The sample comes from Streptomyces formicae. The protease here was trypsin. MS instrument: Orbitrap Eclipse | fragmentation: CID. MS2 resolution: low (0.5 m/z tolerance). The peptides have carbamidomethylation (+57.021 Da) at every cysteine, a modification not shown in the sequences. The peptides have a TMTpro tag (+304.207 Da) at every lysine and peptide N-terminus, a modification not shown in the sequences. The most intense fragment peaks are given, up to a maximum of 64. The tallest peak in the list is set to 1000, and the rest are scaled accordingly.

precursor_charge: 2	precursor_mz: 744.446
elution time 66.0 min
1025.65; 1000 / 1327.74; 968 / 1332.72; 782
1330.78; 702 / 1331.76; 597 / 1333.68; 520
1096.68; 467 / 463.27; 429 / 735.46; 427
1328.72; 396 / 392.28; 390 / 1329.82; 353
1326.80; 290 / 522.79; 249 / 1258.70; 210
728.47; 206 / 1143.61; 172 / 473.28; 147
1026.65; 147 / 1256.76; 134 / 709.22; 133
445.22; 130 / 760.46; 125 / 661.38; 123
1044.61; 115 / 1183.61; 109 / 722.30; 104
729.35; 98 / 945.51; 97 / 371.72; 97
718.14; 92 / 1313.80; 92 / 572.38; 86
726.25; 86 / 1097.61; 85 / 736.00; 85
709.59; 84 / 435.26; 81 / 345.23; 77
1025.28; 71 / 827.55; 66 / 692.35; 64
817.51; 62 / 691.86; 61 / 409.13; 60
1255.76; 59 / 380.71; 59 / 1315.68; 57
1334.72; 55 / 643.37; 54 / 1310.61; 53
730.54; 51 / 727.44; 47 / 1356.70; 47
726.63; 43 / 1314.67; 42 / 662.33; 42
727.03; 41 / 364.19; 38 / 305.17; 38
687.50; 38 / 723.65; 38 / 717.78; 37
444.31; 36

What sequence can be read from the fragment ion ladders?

Precursor record: m/z 744.446 | charge 2+ | neutral mass 1486.877 Da.

Take water plus a proton (19.018) as the start and read the y series from the C-terminus:
y 345.23: +326.21 = maybe Y + Y
y 444.31: +99.08 = V
y 728.47: +284.16 = tentatively F + H, or H + M(+15.99), or Q + R, order unknown
y 827.55: +99.08 = V
y 1025.65: +198.10 = tentatively P + T, or V + V, order unknown
y 1096.68: +71.03 = A
Last y -> MH+ (whole peptide): 391.20 = S with the terminal +304.21

From a start of one proton (1.007), the b ions read from the N-terminal end:
b1 392.28: +391.27 = S with the terminal +304.21
b2 463.27: +70.99 = A
b4 661.38: +198.11 = tentatively P + T, or V + V, order unknown
b5 760.46: +99.08 = V
b6 817.51: +57.05 = G
b7 945.51: +128.00 = Q
b8 1044.61: +99.10 = V
b9 1143.61: +99.00 = V
b10 1256.76: +113.15 = L/I
b11 1313.80: +57.04 = G
From: last b ion; to: whole peptide (MH+ - H2O); difference: 156.07 = R

These singly charged ions give only part of the sequence: SA(198.11 Da)VGQVVLGR. Mass does not tell L from I, so L stands for either.

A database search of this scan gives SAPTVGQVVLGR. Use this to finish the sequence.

PT accounts for the 198.11 gap (calc. 198.100).
Whole peptide: calculated 1486.879 Da, measured 1486.877.

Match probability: 99%
Fragment annotation: 1025.65 (y10), 1096.68 (y11), 463.27 (b2), 735.46 (precursor-H2O++), 392.28 (b1), 728.47 (y7), 1143.61 (b9), 1026.65 (y10 M+1), 1256.76 (b10), 445.22 (b2-H2O), 760.46 (b5), 661.38 (b4), 1044.61 (b8), 729.35 (y7 M+1), 945.51 (b7), 1313.80 (b11), 1097.61 (y11 M+1), 435.26 (a2), 345.23 (y3), 827.55 (y8), 817.51 (b6), 643.37 (b4-H2O), 1314.67 (b11 M+1), 662.33 (b4 M+1), 364.19 (a1), 444.31 (y4)